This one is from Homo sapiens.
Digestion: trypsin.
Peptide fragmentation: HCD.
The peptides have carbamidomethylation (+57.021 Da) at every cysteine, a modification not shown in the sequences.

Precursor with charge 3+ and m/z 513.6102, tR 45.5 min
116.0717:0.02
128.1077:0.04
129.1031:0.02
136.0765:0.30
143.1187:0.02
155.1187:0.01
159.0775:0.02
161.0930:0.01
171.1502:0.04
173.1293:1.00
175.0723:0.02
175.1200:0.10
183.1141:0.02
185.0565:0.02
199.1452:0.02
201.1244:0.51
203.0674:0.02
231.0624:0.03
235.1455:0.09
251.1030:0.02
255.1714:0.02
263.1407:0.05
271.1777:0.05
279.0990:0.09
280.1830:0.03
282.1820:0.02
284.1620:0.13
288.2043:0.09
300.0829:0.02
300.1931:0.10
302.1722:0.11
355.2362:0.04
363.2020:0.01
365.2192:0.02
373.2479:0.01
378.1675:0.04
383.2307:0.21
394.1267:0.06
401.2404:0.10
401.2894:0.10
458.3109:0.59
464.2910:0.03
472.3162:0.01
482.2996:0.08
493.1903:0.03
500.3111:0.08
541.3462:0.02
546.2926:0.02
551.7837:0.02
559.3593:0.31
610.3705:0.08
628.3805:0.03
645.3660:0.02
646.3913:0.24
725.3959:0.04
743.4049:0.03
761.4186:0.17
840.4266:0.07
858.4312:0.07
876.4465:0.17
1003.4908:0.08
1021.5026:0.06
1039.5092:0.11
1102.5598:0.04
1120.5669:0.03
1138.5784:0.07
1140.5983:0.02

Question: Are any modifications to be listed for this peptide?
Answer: None.

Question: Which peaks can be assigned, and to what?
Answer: 136.0765 -> imm. Y; 159.0775 -> internal TG; 171.1502 -> internal VV-CO; 173.1293 -> a2+; 175.0723 -> internal DS-CO; 175.1200 -> y1+; 183.1141 -> b2-H2O+; 185.0565 -> internal DS-H2O; 199.1452 -> internal VV; 201.1244 -> b2+; 203.0674 -> internal DS; 231.0624 -> internal DD; 235.1455 -> internal VY-CO; 251.1030 -> internal YD-CO; 263.1407 -> internal VY; 271.1777 -> y2-NH3+; 279.0990 -> internal YD; 280.1830 -> y5++; 282.1820 -> internal VTV-H2O; 284.1620 -> b3-H2O+; 288.2043 -> y2+; 300.1931 -> internal VTV; 302.1722 -> b3+; 373.2479 -> a4+; 378.1675 -> internal VYD; 383.2307 -> b4-H2O+; 394.1267 -> internal YDD; 401.2404 -> b4+; 401.2894 -> y3+; 458.3109 -> y4+; 472.3162 -> a5+; 482.2996 -> b5-H2O+; 500.3111 -> b5+; 541.3462 -> y5-H2O+; 559.3593 -> y5+; 628.3805 -> y6-H2O+; 645.3660 -> b6-H2O+; 646.3913 -> y6+; 743.4049 -> y7-H2O+; 761.4186 -> y7+; 858.4312 -> y8-H2O+; 876.4465 -> y8+; 1021.5026 -> y9-H2O+; 1039.5092 -> y9+; 1120.5669 -> y10-H2O+; 1138.5784 -> y10+

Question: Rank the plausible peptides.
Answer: TVTVVYDDSTGLIR
Estimated probability: 0.99
Lower-ranked matches: -